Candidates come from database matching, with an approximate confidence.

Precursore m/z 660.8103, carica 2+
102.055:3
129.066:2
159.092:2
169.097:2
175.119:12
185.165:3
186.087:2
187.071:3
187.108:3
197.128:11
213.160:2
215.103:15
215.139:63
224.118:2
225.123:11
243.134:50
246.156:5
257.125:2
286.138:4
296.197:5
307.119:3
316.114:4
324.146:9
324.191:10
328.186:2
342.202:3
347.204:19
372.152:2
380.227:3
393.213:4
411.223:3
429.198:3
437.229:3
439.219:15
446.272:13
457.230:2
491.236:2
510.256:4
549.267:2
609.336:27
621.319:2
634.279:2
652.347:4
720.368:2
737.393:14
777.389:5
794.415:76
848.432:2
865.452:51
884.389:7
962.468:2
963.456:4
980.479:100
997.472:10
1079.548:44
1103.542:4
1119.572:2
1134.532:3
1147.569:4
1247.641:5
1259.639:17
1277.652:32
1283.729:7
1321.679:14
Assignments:
m/z 102.055: Imm-E
m/z 159.092: Imm-W
m/z 175.119: y1
m/z 324.146: b2
m/z 437.229: b3
m/z 491.236: y4
m/z 884.389: y7
m/z 997.472: y8
m/z 1134.532: y9
First choice: WHLYTEGW[+15.9949]GR (0.40); alternatively something else (0.60)
Neutral mass: 1319.606 Da

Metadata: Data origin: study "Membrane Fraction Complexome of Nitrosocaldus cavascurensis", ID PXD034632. Derived from Candidatus Nitrosocaldus cavascurensis. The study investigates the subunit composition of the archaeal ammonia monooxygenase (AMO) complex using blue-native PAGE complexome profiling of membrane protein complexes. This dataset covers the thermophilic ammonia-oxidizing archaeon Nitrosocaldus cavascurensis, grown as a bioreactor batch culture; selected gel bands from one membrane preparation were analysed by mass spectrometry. Sample conditions: material: cell membrane fraction; medium: freshwater medium with 1 mM ammonium chloride and 1 mM pyruvate; setting: bioreactor batch culture at 68 °C, pH 7.0; extract: n-dodecyl-beta-D-maltoside solubilized membrane proteins, blue-native PAGE gel bands. Protein digestion was performed with trypsin. Mass spectrometer used: Q Exactive HF. The peak lists were processed by MaxQuant, which moves fragments of known charge to their 1+ m/z.